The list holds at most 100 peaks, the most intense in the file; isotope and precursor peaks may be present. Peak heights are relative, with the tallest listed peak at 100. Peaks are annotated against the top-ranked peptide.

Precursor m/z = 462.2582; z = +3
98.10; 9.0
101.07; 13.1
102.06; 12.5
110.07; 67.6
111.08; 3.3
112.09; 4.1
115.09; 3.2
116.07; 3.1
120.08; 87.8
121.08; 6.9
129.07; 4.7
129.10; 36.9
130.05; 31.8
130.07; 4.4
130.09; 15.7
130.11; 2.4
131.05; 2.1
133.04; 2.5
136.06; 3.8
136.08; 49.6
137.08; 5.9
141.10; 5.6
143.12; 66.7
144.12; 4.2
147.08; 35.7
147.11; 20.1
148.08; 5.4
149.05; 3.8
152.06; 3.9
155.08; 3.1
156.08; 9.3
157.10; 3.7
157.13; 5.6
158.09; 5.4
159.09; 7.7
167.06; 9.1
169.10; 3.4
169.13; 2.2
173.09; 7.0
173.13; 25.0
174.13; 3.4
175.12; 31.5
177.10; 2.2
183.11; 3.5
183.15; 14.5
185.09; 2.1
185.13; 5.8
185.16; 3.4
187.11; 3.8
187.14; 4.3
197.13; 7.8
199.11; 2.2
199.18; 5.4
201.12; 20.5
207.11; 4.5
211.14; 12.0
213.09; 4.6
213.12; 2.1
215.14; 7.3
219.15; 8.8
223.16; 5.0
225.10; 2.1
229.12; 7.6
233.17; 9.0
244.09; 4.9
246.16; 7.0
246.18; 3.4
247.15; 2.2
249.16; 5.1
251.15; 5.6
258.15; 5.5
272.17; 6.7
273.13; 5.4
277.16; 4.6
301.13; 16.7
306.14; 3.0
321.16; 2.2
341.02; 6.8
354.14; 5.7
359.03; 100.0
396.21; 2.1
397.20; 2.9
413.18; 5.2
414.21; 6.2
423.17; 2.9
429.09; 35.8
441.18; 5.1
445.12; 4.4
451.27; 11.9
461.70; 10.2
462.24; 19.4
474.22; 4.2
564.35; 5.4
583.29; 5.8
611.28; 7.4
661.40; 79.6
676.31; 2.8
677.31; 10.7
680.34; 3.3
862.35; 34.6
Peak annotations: y_1 at 175.12, y_3 at 451.27, y_4 at 564.35, y_5 at 661.40, b_2 at 258.15, b_4 at 474.22, b_5 at 611.28, b_5++ at 306.14, y_1-NH3 at 158.09, y_2-NH3 at 321.16, a_1 at 143.12, a_5 at 583.29, int TDH at 354.14, int STDH at 441.18, imm(H) at 110.07, imm(R-NH3) at 112.09, imm(Y) at 136.08, imm(H) 13C at 111.08, imm(Y) 13C at 137.08, a_1 13C at 144.12
Best hit: [+57.0215]-LSTDHIPILYR
ID confidence: 40%
Next best: LSTD[+57.0215]HIPILYR, probability 25%; LSTDH[+57.0215]IPILYR, probability 15%; something unlisted, probability 20%
The fragments leave the site open.
Protein's organism: Mus musculus; Neutral mass: 1383.753 Da

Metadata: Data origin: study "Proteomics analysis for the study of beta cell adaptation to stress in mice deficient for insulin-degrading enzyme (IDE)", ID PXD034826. The sample was taken from Mus musculus. Conditions of this sample: strain: NOD; material: pancreatic islets. For digestion, trypsin was used. Instrument: timsTOF. Peaks come from MaxQuant's processed lists, in which most multiply charged fragments are given as 1+.